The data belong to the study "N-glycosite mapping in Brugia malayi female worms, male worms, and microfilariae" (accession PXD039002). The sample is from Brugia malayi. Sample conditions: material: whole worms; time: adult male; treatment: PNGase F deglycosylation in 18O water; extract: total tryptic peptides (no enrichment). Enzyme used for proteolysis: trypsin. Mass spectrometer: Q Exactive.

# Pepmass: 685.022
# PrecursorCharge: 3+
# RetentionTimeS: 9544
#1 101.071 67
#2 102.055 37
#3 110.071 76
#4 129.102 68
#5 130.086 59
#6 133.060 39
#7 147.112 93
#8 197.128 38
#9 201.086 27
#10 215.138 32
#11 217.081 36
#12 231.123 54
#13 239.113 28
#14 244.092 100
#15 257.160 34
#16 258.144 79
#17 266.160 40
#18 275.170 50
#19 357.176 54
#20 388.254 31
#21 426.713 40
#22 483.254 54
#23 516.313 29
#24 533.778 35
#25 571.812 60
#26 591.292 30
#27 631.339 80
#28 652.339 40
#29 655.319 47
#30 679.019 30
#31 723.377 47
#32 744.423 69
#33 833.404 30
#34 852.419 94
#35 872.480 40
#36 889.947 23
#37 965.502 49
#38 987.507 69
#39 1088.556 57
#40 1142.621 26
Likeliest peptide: KHTDAVAELTDQLDQIQK
Probability: 99%
Modified residues: none; Theoretical neutral mass: 2052.0487 Da; Intensity explained: 91%; Bonds covered: 13 of 17; Order not shown by the fragments: K1-H2, T3-V6
Ion assignments: 147.112 (y1 +K); 275.170 (y2 +Q); 388.254 (y3 +I); 516.313 (y4 +Q); 631.339 (y5 +D); 744.423 (y6 +L); 872.480 (y7 +Q); 987.507 (y8 +D); 1088.556 (y9 +T); 266.160 (b2 +KH); 652.339 (b6); 723.377 (b7 +A); 852.419 (b8 +E); 426.713 (b8^2); 965.502 (b9 +L); 483.254 (b9^2); 533.778 (b10^2 +T); 591.292 (b11^2 +D); 655.319 (b12^2 +Q); 833.404 (b15^2 +LDQ); 889.947 (b16^2 +I); 129.102 (y1-H2O); 130.086 (y1-NH3); 257.160 (y2-H2O); 258.144 (y2-NH3); 679.019 (p-H2O^3); 197.128 (int LT-H2O); 201.086 (int AE); 215.138 (int LT); 217.081 (int TD); 239.113 (int HT); 244.092 (int DQ); 357.176 (int DQL); 101.071 (imm. Q); 102.055 (imm. E); 110.071 (imm. H)